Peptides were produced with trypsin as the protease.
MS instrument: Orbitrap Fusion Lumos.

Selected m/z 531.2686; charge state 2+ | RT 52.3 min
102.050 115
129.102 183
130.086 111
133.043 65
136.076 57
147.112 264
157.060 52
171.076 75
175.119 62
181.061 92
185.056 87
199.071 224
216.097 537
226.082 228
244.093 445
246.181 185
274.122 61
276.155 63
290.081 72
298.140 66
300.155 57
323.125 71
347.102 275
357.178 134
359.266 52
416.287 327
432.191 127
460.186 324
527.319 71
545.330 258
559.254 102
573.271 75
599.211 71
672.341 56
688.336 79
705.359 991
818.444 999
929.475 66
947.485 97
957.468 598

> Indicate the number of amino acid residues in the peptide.
It has 9 residues.

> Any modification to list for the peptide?
Yes, the peptide bears carbamidomethylation on C4.

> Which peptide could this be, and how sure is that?
NELC[+57.0215]EGLVK
Probability: 99%

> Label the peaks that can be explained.
- 129.102: y1-H2O
- 130.086: y1-NH3
- 133.043: immonium C(cam)
- 147.112: y1
- 216.097: a2
- 226.082: b2-H2O
- 244.093: b2
- 246.181: y2
- 274.122: int LC[+57.0215]
- 290.081: int C[+57.0215]E
- 300.155: int EGL
- 347.102: int C[+57.0215]EG
- 357.178: b3
- 359.266: y3
- 416.287: y4
- 460.186: int LC[+57.0215]EG
- 527.319: y5-H2O
- 545.330: y5
- 688.336: y6-NH3
- 705.359: y6
- 818.444: y7
- 929.475: y8-H2O
- 947.485: y8

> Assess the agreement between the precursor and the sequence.
The calculated m/z is 531.2684, so the error is +0.3 ppm.

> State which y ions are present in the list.
y1, y2, y3, y4, y5, y6, y7 and y8.

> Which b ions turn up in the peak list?
b2 and b3.

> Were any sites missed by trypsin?
No site was missed.